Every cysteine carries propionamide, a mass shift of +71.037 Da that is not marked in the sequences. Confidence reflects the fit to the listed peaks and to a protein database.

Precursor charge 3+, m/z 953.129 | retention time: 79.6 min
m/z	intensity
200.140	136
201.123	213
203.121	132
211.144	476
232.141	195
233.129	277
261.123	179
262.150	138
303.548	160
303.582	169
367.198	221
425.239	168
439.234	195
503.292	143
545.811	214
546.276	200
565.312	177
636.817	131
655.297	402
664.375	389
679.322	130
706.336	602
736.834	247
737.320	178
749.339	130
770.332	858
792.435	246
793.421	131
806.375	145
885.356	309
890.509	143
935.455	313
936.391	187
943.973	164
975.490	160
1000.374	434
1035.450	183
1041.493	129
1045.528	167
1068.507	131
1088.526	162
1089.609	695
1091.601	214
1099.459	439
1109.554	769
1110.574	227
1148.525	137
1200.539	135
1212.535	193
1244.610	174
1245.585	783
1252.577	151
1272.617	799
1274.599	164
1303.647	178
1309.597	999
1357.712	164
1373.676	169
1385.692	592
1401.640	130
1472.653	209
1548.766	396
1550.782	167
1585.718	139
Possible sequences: {"HGGLSLVQTTDYIYPIVDDPYMM(ox)GR": 0.50, "HGGLSLVQTTDYIYPIVDDPYM(ox)MGR": 0.40}
Interpreted peaks, taking the likeliest candidate:
y_2 232.141
y_6 770.332
y_7 885.356
y_8 1000.374
y_9 1099.459
y_10 1212.535
y_11 1309.597
y_11(2+) 655.297
y_12 1472.653
y_12(2+) 736.834
y_13 1585.718
y_22(2+) 1303.647
b_6 565.312
b_7 664.375
b_8 792.435
b_11 1109.554
b_12 1272.617
b_12(2+) 636.817
b_13 1385.692
b_14 1548.766
y_6-CH4SO 706.336
y_8-CH4SO 936.391
y_9-CH4SO 1035.450
y_11-CH4SO 1245.585
b_11-H2O(2+) 546.276
a_13 1357.712
internal LS 201.123
internal PI 211.144
internal YP-CO 233.129
internal YP 261.123
internal PIVD 425.239

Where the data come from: Organism: Bos taurus. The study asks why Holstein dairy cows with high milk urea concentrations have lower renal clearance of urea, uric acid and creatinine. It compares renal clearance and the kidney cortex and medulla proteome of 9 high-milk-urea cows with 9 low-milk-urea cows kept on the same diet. Sample details: strain: German Holstein; material: kidney cortex and medulla; medium: total mixed ration, 15% crude protein. Proteolysis: trypsin. Data were collected on Q Exactive HF.